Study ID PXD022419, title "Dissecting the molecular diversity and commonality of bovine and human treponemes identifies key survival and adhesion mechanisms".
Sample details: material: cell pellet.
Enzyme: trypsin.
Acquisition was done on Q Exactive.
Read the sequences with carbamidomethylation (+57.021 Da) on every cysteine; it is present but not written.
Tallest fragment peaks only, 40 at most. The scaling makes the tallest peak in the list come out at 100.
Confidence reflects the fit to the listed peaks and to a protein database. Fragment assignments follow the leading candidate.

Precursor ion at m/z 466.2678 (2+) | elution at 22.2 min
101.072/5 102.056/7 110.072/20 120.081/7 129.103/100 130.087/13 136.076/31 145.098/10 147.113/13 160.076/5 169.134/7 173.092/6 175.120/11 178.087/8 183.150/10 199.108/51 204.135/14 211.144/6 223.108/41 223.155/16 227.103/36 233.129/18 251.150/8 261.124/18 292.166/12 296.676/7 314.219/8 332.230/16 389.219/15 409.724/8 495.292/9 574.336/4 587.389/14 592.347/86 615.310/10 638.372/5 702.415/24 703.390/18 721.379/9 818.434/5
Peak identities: 129.103 -> y_1-H2O | 592.347 -> y_5 | 136.076 -> Y immonium | 332.230 -> y_3 | 389.219 -> int. PYK | 204.135 -> y_2 | 147.113 -> y_1 | 130.087 -> y_1-NH3 | 615.310 -> int. PEPYK | 183.150 -> a_2 | 721.379 -> y_6 | 495.292 -> y_4 | 409.724 -> y_7++ | 314.219 -> y_3-H2O | 296.676 -> y_5++ | 102.056 -> E immonium | 211.144 -> b_2 | 818.434 -> y_7
Top hit: LPEPYKGK - 99%
Chemical formula: C44H70N10O12
Precursor mass error: +3.8 ppm
Explained intensity: 52%
Bonds covered: 7 of 7
Precursor neutral mass: 930.521 Da